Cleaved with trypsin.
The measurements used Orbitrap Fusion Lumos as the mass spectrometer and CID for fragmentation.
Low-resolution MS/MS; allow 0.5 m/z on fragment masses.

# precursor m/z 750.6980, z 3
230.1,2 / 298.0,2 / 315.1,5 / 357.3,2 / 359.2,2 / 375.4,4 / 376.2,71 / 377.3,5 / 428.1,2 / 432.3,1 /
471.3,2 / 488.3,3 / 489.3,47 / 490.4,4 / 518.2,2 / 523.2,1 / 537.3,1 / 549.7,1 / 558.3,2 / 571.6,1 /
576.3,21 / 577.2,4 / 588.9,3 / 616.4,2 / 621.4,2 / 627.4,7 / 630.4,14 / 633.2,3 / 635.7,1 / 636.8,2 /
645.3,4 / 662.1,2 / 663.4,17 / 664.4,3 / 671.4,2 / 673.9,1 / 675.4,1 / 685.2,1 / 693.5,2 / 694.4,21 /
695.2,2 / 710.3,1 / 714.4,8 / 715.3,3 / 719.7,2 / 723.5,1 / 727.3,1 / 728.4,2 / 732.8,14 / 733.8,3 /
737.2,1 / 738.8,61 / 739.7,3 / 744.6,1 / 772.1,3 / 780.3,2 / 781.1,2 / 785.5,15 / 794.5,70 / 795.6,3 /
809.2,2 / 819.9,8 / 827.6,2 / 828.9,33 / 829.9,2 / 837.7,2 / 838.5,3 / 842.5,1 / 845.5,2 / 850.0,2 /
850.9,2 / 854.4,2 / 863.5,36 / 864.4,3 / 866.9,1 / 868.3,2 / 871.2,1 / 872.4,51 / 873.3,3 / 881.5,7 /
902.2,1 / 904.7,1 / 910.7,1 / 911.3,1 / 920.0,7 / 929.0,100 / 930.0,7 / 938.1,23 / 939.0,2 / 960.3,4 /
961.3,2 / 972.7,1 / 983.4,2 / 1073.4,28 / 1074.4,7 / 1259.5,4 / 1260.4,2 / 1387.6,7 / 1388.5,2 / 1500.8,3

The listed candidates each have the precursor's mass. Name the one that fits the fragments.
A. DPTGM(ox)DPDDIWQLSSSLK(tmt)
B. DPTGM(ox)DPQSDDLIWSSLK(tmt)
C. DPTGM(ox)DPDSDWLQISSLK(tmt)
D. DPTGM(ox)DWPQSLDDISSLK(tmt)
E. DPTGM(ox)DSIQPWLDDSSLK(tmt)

Answer A: DPTGM(ox)DPDDIWQLSSSLK(tmt). Tally of matched b and y ions: 18 for A, 9 for B, 10 for C, 8 for D and 10 for E.

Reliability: 0.99
Peaks accounted for:
m/z 929.0: b17-H2O^2+
m/z 376.2: y1
m/z 794.5: b14^2+
m/z 872.4: b16-H2O^2+
m/z 489.3: y2
m/z 863.5: y6
m/z 828.9: b15-H2O^2+
m/z 1073.4: b10
m/z 938.1: b17^2+
m/z 576.3: y3
m/z 694.4: b12^2+ or y10-H2O^2+
m/z 663.4: y4
m/z 785.5: b14-H2O^2+
m/z 630.4: b11^2+
m/z 1074.4: b10 13C
m/z 881.5: b16^2+
m/z 1387.6: b12
m/z 377.3: y1 13C
m/z 490.4: y2 13C
m/z 577.2: y3 13C
m/z 1259.5: b11
m/z 960.3: b9
m/z 633.2: b6
m/z 664.4: y4 13C
m/z 864.4: y6 13C
m/z 1388.5: b12 13C
m/z 518.2: b5
m/z 961.3: b9 13C
m/z 1260.4: b11 13C